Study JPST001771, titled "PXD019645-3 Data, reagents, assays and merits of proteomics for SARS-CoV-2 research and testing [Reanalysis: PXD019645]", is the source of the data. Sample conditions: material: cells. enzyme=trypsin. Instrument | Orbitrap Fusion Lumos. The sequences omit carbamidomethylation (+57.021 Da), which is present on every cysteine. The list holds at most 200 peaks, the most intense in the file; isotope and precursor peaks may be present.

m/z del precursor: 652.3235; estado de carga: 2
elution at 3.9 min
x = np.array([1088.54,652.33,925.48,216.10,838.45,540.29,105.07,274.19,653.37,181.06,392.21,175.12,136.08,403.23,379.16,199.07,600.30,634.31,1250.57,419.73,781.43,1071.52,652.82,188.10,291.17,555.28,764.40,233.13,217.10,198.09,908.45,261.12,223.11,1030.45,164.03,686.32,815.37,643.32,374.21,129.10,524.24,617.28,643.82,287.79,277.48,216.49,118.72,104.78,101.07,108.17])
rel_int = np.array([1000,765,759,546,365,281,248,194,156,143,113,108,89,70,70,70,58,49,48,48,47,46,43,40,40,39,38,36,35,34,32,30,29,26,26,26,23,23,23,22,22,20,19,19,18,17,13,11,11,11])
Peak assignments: 175.12 (y1); 274.19 (y2); 403.23 (y3); 540.29 (y4); 781.43 (y6); 838.45 (y7); 419.73 (y7(2+)); 925.48 (y8); 1088.54 (y9); 216.10 (b2); 379.16 (b3); 764.40 (y6-NH3); 908.45 (y8-NH3); 1071.52 (y9-NH3); 600.30 (y10-NH3(2+)); 198.09 (b2-H2O); 199.07 (b2-NH3); 188.10 (a2); 643.32 (precursor-H2O(2+)); 101.07 (Q immonium); 136.08 (Y immonium); 217.10 (b2+i); 643.82 (precursor-H2O(2+)+i)
Plausible peptides:
1. SQYSGQLHEVR: confident, 99%
Formula: C55H86N18O19
Monoisotopic mass: 1302.6317 Da
Cleavages seen: 8 of 10
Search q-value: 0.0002
Residues whose order the peaks leave open: S1-Q2, Q6-L7